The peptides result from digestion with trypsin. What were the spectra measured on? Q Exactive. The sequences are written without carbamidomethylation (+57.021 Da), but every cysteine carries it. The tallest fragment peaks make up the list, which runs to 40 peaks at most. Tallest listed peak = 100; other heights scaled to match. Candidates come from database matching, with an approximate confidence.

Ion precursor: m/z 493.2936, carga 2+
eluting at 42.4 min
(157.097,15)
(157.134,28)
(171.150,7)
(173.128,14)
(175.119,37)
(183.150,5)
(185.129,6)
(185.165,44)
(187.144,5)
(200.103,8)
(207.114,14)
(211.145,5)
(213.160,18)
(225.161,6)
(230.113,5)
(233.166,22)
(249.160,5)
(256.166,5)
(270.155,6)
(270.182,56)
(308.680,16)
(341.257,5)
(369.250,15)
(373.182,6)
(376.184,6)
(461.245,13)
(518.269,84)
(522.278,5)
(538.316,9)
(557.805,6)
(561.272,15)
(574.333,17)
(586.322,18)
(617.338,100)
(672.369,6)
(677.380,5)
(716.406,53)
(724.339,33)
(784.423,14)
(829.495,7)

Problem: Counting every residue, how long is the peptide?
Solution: Residue count: 10.

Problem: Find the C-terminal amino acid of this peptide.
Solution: Arginine, symbol R.

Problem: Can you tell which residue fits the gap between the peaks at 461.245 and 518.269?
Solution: Delta = 57.024; match: glycine (G) (residue mass 57.021).

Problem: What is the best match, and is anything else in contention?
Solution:
#1 GVIVVGATNR - 0.99

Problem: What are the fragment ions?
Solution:
175.12 y1
461.25 y4
518.27 y5
617.34 y6
716.41 y7
829.50 y8
157.10 b2
270.18 b3
369.25 b4
373.18 y3-NH3
341.26 a4
185.17 internal-VI-CO
213.16 internal-VI
230.11 internal-GAT
256.17 internal-VVG

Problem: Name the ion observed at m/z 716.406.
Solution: m/z 716.406 corresponds to y7, i.e. the last 7 residues (VVGATNR), charge 1+.

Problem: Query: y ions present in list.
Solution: y1, y4, y5, y6, y7 and y8.

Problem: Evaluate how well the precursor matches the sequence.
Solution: We calculate m/z 493.2931, so the error is +1.0 ppm.

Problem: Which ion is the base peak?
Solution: The ion at m/z 617.338 is y6, corresponding to the last 6 residues (VGATNR), charge 1+.